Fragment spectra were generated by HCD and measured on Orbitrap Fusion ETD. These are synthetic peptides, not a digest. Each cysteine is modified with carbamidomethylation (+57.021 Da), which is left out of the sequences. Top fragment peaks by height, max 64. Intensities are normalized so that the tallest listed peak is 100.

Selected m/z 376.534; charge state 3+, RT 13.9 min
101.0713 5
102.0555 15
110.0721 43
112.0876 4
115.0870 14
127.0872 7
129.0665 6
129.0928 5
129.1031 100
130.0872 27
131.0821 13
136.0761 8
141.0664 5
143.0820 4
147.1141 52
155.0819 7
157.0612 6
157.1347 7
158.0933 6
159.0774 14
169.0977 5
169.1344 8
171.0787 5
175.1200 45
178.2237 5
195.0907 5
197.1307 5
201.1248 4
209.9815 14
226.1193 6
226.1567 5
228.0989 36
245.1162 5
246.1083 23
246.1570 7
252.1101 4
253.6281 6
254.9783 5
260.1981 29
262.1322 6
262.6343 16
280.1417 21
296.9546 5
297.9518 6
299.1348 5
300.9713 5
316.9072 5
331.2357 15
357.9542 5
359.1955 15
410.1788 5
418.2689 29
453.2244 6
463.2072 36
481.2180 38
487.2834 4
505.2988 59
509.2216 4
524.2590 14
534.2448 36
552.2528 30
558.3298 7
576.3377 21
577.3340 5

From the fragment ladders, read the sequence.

A precursor at m/z 376.534 with charge 3+ means a neutral mass of 1126.580 Da.

y ions in order from the C-terminus, measured from water plus a proton (19.018):
y1 147.1141: +128.0963 = K
y2 260.1981: +113.0840 = L/I
y3 331.2357: +71.0376 = A
y4 418.2689: +87.0332 = S
y5 505.2988: +87.0299 = S
y6 576.3377: +71.0389 = A
From the final y ion to the whole peptide (MH+): 551.25 = residues not identified by this step

Beginning at a proton (1.007), read the b ions from the N-terminus:
b2 143.0820: +142.0747 = maybe A + A
b3 280.1417: +137.0597 = H
b ion 481.2180: +201.0763 = possibly N + S
b ion 552.2528: +71.0348 = A

Result: {142.0747}H{201.0763}AASSALK, incomplete where a mass is shown. L stands for leucine or isoleucine, which have the same mass.

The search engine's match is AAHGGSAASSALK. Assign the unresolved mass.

142.0747: AA, 142.074 by calculation
201.0763: GGS, 201.075 by calculation
The whole peptide comes to 1126.573 Da, against 1126.580 measured.

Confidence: 0.99
Fragment assignments:
- immonium H, 110.0721
- a2, 115.0870
- y1-H2O, 129.1031
- y1-NH3, 130.0872
- SA-CO internal, 131.0821
- SA-H2O internal, 141.0664
- b2, 143.0820
- y1, 147.1141
- SA internal, 159.0774
- HG internal, 195.0907
- y4-NH3^2, 201.1248
- ASS-H2O internal, 228.0989
- ASS internal, 246.1083
- HGG internal, 252.1101
- y2, 260.1981
- b3-H2O, 262.1322
- b3, 280.1417
- y3, 331.2357
- y8-NH3^2, 359.1955
- y4, 418.2689
- a6, 453.2244
- b6-H2O, 463.2072
- b6, 481.2180
- y5, 505.2988
- a7, 524.2590
- b7-H2O, 534.2448
- b7, 552.2528
- y6-H2O, 558.3298
- y6, 576.3377
- y6 13C, 577.3340